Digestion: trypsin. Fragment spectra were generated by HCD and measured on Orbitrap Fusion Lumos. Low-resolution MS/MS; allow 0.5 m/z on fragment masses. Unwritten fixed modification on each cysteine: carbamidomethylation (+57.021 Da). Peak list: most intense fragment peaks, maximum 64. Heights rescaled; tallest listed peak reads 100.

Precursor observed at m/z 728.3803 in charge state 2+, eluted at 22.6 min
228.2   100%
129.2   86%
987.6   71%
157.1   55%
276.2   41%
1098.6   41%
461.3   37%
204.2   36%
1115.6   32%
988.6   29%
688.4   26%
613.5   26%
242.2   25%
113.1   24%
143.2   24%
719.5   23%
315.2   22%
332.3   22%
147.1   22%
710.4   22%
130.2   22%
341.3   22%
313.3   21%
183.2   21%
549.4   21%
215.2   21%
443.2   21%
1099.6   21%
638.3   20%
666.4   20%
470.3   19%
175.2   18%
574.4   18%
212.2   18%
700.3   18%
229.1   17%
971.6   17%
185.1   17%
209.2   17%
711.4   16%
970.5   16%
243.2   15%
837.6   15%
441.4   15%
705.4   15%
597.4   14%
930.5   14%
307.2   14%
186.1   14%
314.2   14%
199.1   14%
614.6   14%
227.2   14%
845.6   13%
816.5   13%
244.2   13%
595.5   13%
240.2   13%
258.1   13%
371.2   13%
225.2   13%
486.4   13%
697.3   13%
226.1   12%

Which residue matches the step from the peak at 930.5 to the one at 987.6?
Between the peaks lies a gap of 57.1, matching glycine (G), for which the residue mass is 57.0.

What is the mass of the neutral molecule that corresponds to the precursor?
1454.746 Da; that is (m/z − 1.00728) times 2.

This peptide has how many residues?
It contains 14 residues.

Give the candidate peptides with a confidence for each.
{"GVALQGNQNIEQGK": 0.99}

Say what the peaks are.
129.2 (a2); 147.1 (y1); 157.1 (b2); 204.2 (y2); 228.2 (b3); 313.3 (a4); 315.2 (y3-NH3); 332.3 (y3); 341.3 (b4); 441.4 (a5); 443.2 (y4-H2O); 461.3 (y4); 574.4 (y5); 688.4 (y6); 719.5 (prec-H2O 2+); 816.5 (y7); 930.5 (y8); 970.5 (y9-NH3); 987.6 (y9); 988.6 (y9 iso1); 1098.6 (y10-NH3); 1099.6 (y10-NH3 iso1); 1115.6 (y10)

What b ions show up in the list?
b2, b3 and b4.

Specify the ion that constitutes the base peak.
That's b3 at m/z 228.2, in other words the first 3 residues (GVA), charge 1+.